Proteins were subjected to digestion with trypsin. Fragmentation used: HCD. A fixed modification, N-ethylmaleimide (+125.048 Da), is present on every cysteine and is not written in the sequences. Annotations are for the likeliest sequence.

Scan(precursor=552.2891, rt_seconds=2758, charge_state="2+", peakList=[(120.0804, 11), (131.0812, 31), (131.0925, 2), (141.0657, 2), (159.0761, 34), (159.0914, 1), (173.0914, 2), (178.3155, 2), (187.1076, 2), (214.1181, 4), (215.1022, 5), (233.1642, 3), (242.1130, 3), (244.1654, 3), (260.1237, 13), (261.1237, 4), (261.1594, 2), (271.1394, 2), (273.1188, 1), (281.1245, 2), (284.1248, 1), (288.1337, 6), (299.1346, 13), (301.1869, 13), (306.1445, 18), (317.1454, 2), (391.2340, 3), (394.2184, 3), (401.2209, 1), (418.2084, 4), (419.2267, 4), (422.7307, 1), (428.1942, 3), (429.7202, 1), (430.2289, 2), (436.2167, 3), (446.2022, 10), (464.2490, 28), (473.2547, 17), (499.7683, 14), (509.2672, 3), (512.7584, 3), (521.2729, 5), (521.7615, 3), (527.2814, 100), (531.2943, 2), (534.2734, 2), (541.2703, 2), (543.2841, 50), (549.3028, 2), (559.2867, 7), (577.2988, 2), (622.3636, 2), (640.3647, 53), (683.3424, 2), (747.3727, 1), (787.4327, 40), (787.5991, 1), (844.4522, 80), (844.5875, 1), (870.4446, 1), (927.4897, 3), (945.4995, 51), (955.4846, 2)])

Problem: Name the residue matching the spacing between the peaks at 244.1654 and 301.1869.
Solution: For a gap of 57.0215, the match is glycine (G), with residue mass 57.0215.

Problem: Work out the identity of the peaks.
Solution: y(2) +PK = 244.17, y(3) +G = 301.19, y(4) +E = 430.23, y(5) +P = 527.28, y(6) +I = 640.36, y(7) +F = 787.43, y(7)++ = 394.22, y(8) +G = 844.45, y(8)++ = 422.73, y(9) +T = 945.50, y(9)++ = 473.25, b(2) +SA = 159.08, b(3) +T = 260.12, b(4) +G = 317.15, b(6) +FI = 577.30, y(5)-H2O = 509.27, y(9)-H2O = 927.49, y(9)-H2O++ = 464.25, y(10)-H2O++ = 499.77, b(2)-H2O = 141.07, b(3)-H2O = 242.11, b(4)-H2O = 299.13, b(5)-H2O = 446.20, b(6)-H2O = 559.29, a(2) = 131.08, a(6) = 549.30, parent-H2O++ = 543.28, int. AT = 173.09, int. FI-CO = 233.16, int. FI = 261.16, int. PEG = 284.12, int. TGF-H2O = 288.13, int. TGF = 306.14, int. TGFI = 419.23, imm. F = 120.08

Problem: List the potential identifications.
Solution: SATGFIPEGPK, 99%

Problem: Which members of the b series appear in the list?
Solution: b2, b3, b4 and b6.

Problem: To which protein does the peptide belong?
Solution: Alpha-1,4 glucan phosphorylase (FGENESH: predicted gene_5.446, A0A0K3CEU2, Rhodotorula toruloides), residues 360 to 370 (shared; other genes: 3).